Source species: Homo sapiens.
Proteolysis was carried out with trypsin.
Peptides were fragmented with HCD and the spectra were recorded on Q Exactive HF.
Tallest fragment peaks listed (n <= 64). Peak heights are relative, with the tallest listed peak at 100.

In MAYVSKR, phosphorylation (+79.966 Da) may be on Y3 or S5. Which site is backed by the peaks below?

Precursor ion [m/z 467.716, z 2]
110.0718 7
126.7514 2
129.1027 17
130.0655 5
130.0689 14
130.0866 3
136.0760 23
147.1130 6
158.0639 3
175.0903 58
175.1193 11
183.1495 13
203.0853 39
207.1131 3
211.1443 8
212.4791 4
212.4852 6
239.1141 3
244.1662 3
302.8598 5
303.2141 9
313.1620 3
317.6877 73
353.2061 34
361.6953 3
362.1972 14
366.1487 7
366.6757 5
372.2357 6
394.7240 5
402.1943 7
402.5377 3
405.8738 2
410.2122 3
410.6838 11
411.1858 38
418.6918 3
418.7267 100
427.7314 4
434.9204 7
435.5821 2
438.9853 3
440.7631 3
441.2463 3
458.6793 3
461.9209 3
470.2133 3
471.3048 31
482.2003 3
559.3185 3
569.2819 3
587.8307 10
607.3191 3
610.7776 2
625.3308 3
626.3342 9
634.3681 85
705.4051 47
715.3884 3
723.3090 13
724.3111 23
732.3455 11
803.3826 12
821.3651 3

The site is S5, that is, MAYVS(ph)KR. Putting the modification on S5 matches b3 at 366.1487, y3 at 470.2133 and y4 at 569.2819; putting it on Y3 does not.

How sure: confident, 99%
Fragment ions: 418.73 = prec-H3PO4²⁺, 634.37 = y5-H3PO4, 317.69 = y5-H3PO4²⁺, 175.09 = a2, 705.41 = y6-H3PO4, 203.09 = b2, 353.21 = y6-H3PO4²⁺, 471.30 = y4-H3PO4, 136.08 = imm(Y), 803.38 = y6, 732.35 = y5, 175.12 = y1, 303.21 = y2, 366.15 = b3, 402.19 = y6²⁺, 372.24 = y3-H3PO4, 366.68 = y5²⁺, 470.21 = y3, 569.28 = y4